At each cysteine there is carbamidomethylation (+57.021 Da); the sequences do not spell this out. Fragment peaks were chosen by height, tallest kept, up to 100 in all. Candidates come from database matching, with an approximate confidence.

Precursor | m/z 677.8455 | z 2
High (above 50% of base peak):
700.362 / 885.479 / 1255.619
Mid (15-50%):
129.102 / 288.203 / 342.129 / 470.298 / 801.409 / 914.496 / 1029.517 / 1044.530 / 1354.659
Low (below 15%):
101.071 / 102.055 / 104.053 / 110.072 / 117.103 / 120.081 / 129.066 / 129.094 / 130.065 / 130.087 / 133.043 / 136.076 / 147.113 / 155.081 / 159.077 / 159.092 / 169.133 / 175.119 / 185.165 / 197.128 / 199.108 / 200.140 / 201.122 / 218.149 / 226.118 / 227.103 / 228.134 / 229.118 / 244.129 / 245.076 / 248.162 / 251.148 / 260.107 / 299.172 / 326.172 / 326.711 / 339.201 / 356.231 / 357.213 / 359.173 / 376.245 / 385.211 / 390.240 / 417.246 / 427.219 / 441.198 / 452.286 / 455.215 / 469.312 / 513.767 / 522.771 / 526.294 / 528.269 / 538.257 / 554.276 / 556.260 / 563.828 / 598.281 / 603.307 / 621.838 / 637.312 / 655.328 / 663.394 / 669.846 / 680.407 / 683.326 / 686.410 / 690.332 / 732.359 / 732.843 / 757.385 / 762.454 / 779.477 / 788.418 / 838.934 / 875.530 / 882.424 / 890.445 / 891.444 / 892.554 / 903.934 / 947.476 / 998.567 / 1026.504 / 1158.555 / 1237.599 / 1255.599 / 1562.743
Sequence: VPEDLTPADEIR, 0.99
Elemental formula: C58H95N15O22; Error: -0.9 ppm; Share of listed intensity explained: 44%; Cleavages seen: 10 of 11; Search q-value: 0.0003; Measured neutral mass: 1353.676 Da; Residues whose order the peaks leave open: A8-D9
Fragment assignments:
102.06,E immonium
169.13,a2
175.12,y1
197.13,b2
288.20,y2
326.17,b3
342.13,int PED
417.25,y3
427.22,int DLTP
441.20,b4
455.22,int PEDL
554.28,b5
556.26,int PEDLT
603.31,y5
637.31,b6-H2O
655.33,b6
683.33,y6-NH3
700.36,y6
801.41,y7
914.50,y8
1029.52,y9
1158.56,y10
1237.60,y11-H2O
1255.62,y11

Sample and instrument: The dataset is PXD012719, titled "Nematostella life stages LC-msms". The biological material was derived from Nematostella vectensis. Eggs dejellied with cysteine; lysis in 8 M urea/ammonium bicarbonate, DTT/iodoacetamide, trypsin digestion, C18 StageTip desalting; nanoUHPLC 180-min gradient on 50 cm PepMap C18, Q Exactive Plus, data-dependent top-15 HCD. Enzyme used for proteolysis: trypsin. The software merged each recognised isotope cluster into one peak at charge 1.